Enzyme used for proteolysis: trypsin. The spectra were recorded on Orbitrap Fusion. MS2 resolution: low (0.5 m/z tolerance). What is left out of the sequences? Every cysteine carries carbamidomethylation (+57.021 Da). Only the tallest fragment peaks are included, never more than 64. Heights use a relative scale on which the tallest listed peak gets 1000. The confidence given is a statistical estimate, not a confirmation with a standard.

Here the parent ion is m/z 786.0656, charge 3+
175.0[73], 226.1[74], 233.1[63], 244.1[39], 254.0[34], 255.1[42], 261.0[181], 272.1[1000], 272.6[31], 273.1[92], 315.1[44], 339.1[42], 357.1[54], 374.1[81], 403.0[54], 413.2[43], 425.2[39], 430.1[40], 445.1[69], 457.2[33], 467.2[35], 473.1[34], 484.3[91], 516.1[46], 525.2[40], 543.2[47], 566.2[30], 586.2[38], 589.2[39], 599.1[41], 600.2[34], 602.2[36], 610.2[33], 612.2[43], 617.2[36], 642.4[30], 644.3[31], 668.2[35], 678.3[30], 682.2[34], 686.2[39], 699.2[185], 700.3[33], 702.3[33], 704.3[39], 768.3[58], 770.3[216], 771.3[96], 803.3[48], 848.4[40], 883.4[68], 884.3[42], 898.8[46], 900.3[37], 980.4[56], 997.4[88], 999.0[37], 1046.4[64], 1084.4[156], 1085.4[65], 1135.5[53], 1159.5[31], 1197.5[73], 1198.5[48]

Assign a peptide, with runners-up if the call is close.
MEIAATSVDQILSNLASQPDPR (confidence 99%)

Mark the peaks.
175.0 -> y1 | 233.1 -> a2 | 254.0 -> y2-H2O | 255.1 -> y2-NH3 | 261.0 -> b2 | 272.1 -> y2 | 374.1 -> b3 | 445.1 -> b4 | 467.2 -> y4-NH3 | 484.3 -> y4 | 516.1 -> b5 | 589.2 -> a6 | 612.2 -> y5 | 617.2 -> b6 | 682.2 -> y6-NH3 | 686.2 -> b7-H2O | 699.2 -> y6 | 700.3 -> y6 13C | 704.3 -> b7 | 770.3 -> y7 | 771.3 -> y7 13C | 803.3 -> b8 | 883.4 -> y8 | 884.3 -> y8 13C | 900.3 -> b9-H2O | 997.4 -> y9 | 1046.4 -> b10 | 1084.4 -> y10 | 1085.4 -> y10 13C | 1159.5 -> b11 | 1197.5 -> y11 | 1198.5 -> y11 13C

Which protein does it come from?
Methyltransferase type 11 (Tery_4441, Q10WE6), residues 1 to 22.

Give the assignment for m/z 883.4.
m/z 883.4 is identified as y8, representing the last 8 residues (LASQPDPR), charge 1+.

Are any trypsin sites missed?
No.